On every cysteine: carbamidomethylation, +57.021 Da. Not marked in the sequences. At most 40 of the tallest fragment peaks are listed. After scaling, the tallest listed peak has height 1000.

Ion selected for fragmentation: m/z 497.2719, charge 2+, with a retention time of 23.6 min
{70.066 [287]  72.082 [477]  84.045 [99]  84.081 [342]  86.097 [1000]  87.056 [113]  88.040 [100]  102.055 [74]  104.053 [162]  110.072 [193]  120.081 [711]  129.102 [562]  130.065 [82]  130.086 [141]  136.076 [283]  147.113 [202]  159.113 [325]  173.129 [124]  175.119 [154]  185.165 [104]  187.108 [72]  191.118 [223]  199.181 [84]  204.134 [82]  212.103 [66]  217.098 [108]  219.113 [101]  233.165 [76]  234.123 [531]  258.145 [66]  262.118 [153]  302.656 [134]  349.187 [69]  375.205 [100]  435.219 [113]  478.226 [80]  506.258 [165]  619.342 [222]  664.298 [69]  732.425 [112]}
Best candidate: NFILASNSK
Estimated probability: 0.99
Could also be: n/a
PTMs: none
Calculated mass: 992.5291 Da
Error: +0.2 ppm
Share of listed intensity explained: 55%
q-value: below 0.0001
Protein's organism: Echinococcus multilocularis
Fragment matches: [(147.113, "y1"), (435.219, "y4"), (506.258, "y5"), (619.342, "y6"), (732.425, "y7"), (262.118, "b2"), (375.205, "b3"), (129.102, "y1-H2O"), (130.086, "y1-NH3"), (87.056, "a1"), (234.123, "a2"), (84.081, "imm K-NH3"), (86.097, "imm L/I"), (120.081, "imm F")]

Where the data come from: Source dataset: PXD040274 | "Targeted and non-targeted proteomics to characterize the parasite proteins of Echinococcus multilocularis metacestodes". Species sampled: Echinococcus multilocularis. The study characterises the proteome of in vitro grown Echinococcus multilocularis metacestodes, comparing vesicle tissue, vesicle fluid and conditioned culture medium, plus vesicle fluid from infected mice, and uses targeted proteomics to follow uptake of HA-tagged antigen B subunits. Sample details: material: metacestode vesicle tissue; method: nanoLC C18, Q Exactive, data-dependent label-free. Enzymatic digestion was performed using trypsin. Spectra were acquired by HCD fragmentation.